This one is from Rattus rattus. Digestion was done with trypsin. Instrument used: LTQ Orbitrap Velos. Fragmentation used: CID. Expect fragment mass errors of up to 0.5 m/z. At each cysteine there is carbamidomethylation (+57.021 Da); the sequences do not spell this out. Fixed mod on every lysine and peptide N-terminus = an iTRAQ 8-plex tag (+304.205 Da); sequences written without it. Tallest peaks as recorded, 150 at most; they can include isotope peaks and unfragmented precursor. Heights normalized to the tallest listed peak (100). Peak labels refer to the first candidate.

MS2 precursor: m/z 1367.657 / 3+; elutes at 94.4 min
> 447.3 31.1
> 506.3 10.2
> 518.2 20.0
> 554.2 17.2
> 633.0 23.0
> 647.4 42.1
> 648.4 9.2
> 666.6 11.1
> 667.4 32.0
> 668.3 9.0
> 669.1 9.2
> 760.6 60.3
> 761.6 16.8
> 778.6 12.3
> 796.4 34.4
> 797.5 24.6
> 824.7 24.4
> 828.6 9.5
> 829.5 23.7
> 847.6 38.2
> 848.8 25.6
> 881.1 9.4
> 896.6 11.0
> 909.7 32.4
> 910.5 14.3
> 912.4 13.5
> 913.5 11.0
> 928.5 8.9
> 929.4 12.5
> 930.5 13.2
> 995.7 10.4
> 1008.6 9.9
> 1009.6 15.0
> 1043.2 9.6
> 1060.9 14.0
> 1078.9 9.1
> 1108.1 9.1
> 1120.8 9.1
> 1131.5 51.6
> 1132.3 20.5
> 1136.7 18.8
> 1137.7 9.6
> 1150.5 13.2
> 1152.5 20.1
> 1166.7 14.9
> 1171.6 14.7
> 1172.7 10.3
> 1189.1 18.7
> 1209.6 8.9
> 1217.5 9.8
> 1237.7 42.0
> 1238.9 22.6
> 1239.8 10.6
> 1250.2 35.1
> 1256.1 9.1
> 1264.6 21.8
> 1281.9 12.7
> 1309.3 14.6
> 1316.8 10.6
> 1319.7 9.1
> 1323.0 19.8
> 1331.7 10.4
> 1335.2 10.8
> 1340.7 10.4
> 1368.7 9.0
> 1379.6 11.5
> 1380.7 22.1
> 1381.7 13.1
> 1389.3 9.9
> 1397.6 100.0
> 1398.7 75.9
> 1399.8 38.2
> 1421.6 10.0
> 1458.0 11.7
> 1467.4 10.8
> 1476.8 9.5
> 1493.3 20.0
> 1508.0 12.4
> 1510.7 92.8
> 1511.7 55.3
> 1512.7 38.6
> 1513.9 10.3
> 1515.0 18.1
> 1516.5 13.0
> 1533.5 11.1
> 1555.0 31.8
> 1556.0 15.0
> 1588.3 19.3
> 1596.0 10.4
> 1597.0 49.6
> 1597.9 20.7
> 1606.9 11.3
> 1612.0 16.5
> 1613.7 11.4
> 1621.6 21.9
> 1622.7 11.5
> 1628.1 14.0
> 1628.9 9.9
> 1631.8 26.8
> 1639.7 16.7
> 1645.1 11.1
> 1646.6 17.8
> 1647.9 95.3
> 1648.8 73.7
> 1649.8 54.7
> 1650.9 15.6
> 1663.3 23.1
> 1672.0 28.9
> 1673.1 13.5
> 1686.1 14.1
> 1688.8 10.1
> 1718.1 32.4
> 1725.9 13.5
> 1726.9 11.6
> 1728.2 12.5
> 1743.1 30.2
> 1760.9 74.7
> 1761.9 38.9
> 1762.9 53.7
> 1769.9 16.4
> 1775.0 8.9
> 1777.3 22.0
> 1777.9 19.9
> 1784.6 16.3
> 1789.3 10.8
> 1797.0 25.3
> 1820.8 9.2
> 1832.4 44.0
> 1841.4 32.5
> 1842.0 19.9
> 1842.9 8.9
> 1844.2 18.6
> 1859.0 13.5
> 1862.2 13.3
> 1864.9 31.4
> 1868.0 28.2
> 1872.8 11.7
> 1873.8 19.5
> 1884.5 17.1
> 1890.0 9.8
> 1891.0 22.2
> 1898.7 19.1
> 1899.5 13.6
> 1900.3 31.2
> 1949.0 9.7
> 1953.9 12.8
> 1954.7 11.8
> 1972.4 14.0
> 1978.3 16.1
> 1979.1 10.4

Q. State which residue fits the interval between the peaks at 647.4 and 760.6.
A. The residue mass of leucine or isoleucine (L/I) is 113.1, which matches the gap of 113.2.

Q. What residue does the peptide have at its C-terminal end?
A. Arginine, written R.

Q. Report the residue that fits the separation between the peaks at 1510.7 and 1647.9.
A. The two peaks differ by 137.2; this matches histidine (H), residue mass 137.1.

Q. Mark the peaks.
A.
y4 554.2
y5 667.4
y6 796.4
y7 909.7
y8 1008.6
y9 1136.7
y10 1237.7
y11 1397.6
y12 1510.7
y13 1647.9
y14 1760.9
y18^2+ 1131.5
y27^2+ 1628.1
y29^2+ 1728.2
b2 447.3
b4 647.4
b5 760.6
b6 847.6
b11 1380.7
b14 1725.9
b16 1953.9
b28^2+ 1718.1
b6-18 829.5
b9 or y29^3+ 1152.5
b26^2+ or b13 1597.0
b4 isotope 648.4
y5 isotope 668.3
b5 isotope 761.6
b6 isotope 848.8
y9 isotope 1137.7
b11 isotope 1381.7
y11 isotope 1398.7
y12 isotope 1511.7
y13 isotope 1648.8
b14 isotope 1726.9
y14 isotope 1761.9

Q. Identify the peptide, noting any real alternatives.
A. {"AAAEISM(ox)GTEVSEEDICNILHLCTQVIEISEYR": 0.99}

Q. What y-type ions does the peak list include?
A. y4, y5, y6, y7, y8, y9, y10, y11, y12, y13, y14, y18, y27 and y29.